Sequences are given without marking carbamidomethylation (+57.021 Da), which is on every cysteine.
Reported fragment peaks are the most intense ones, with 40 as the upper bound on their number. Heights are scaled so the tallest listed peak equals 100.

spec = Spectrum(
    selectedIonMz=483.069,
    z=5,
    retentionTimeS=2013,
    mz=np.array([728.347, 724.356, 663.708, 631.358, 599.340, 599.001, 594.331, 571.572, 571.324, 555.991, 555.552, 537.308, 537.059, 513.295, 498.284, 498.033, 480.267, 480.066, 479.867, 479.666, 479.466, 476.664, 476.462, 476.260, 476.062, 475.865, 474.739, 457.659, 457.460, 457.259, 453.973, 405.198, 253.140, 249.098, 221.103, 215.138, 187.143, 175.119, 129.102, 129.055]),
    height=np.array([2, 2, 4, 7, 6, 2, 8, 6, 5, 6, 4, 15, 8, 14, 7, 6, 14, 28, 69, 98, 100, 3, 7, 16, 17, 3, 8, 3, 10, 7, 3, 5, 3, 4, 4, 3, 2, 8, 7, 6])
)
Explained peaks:
| m/z | ion |
|---|---|
| 175.119 | y1 |
| 249.098 | b2-H2O |
| 405.198 | b3-H2O |
| 457.259 | y19(5+) |
| 457.460 | y19(5+) 13C |
| 457.659 | y19(5+) 13C2 |
| 479.466 | parent-H2O(5+) |
| 479.666 | parent-NH3(5+) |
| 479.867 | parent-NH3(5+) 13C |
| 480.066 | parent-NH3(5+) 13C2 |
| 480.267 | parent-NH3(5+) 13C3 |
| 513.295 | y13(3+) |
| 555.991 | y14(3+) |
| 594.331 | y10(2+) |
| 599.001 | y15(3+) |
| 631.358 | y16(3+) |
| 663.708 | y17(3+) |
| 728.347 | b6-H2O |
Candidate sequences:
1) EHRPPEKPPRPPRPLHLSDR - 90%
Formula: C106H171N37O28 | Backbone bonds with an ion: 8 of 19 | Source protein: Early estrogen-induced gene 1 protein (EEIG1, Q5T9C2) | Protein's organism: Homo sapiens | Measured neutral mass: 2410.309 Da | Order taken from the database: H2-R3, P8-R10, P11-D19

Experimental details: The sample originates from Homo sapiens. Proteins were proteolysed with trypsin. Fragmentation: HCD.